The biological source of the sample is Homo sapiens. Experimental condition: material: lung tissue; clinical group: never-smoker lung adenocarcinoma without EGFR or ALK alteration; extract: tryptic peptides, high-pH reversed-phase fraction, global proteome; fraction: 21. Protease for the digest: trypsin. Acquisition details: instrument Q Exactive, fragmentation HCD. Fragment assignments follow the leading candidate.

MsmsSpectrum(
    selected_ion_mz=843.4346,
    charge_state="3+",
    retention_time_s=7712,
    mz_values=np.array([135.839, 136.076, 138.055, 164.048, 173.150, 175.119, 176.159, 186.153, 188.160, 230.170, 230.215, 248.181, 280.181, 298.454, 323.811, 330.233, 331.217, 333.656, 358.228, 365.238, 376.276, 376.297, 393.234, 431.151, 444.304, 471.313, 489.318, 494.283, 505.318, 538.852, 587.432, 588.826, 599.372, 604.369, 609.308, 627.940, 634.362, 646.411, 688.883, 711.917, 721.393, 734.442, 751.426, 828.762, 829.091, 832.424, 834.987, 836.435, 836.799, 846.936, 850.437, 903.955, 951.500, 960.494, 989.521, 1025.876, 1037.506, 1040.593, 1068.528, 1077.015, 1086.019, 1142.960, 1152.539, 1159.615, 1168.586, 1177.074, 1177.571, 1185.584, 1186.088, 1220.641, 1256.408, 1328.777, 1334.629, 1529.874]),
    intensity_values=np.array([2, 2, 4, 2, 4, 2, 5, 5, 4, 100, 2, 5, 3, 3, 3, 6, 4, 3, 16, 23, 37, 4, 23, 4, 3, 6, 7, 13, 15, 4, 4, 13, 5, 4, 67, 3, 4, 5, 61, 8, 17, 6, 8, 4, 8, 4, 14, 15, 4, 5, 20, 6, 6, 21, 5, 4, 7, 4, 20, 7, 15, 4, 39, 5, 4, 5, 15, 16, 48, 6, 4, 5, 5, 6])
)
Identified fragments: 376.276 y1 +K[TMT6plex] | 505.318 y2 +E | 634.362 y3 +E | 721.393 y4 +S | 850.437 y5 +E | 588.826 y8^2+ +GLR | 688.883 y10^2+ +VT | 846.936 y13^2+ +SND | 903.955 y14^2+ +N | 960.494 y15^2+ +L | 1068.528 y17^2+ +TD | 393.234 b1 +[TMT6plex]-Y | 494.283 b2 +T | 609.308 b3 +D | 836.435 b5 +LN | 1037.506 b7 +SN | 1152.539 b8 +D | 1077.015 b17^2+ | 832.424 y5-H2O | 1159.615 y8-NH3 | 951.500 y15-H2O^2+ | 365.238 a1 | 431.151 NSND internal | 136.076 imm Y | 230.170 tag ion
Rank 1: [TMT6plex]-YTDLNSNDVTGLRESEEK[TMT6plex] (confidence 0.99)
Mods: a TMT 6/10/11-plex tag on the N-terminus and a TMT 6/10/11-plex tag on K18
Theoretical neutral mass: 2527.2808 Da
Share of listed intensity explained: 63%
Bond coverage: 13 of 17
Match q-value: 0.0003
Species: Homo sapiens
Observed mass: 2527.282 Da
Order taken from the database: S6-N7, V9-T10, G11-R13